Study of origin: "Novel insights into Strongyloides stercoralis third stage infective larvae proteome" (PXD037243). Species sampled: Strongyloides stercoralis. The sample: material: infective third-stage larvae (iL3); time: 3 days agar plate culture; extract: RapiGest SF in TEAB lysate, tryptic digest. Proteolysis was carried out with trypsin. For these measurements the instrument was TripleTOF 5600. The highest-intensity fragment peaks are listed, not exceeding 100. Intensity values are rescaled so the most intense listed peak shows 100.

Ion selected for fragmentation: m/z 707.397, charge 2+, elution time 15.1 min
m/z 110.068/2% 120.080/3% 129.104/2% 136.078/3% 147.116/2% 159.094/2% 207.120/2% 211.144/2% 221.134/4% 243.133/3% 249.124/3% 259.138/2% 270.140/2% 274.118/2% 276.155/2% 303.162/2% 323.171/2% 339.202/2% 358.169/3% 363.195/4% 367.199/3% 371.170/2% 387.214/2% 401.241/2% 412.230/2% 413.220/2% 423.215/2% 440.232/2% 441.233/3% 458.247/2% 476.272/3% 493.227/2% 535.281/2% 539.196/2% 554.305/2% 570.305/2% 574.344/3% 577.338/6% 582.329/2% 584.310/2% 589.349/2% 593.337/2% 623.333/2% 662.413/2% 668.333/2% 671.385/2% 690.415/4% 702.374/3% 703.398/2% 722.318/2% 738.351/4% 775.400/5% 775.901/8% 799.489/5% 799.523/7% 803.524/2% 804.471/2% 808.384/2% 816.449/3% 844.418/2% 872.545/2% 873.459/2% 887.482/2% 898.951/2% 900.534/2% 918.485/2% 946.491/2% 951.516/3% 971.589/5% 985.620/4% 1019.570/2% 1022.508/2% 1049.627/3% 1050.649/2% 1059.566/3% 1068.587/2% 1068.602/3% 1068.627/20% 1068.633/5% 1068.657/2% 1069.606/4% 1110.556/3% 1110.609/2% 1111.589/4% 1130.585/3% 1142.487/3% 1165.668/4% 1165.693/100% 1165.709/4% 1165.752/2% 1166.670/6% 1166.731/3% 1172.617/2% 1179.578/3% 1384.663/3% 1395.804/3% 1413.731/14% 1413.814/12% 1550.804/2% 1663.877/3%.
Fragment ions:
120.080,F immonium
249.124,b(2)
276.155,y(2)
367.199,int TPPA
476.272,y(4)
574.344,y(11)-H2O^2+
577.338,int PPATPI
589.349,y(5)
799.489,y(7)
900.534,y(8)
971.589,y(9)
1068.627,y(10)
1165.693,y(11)
Peptide: FTPPATPIILSEK
Confidence in the match: fairly high, 90%
Also possible: none found
Monoisotopic mass: 1412.7915 Da
Share of listed intensity explained: 38%
Residues the ladder does not order: F1-T2, P7-I8, L10-S11, E12-K13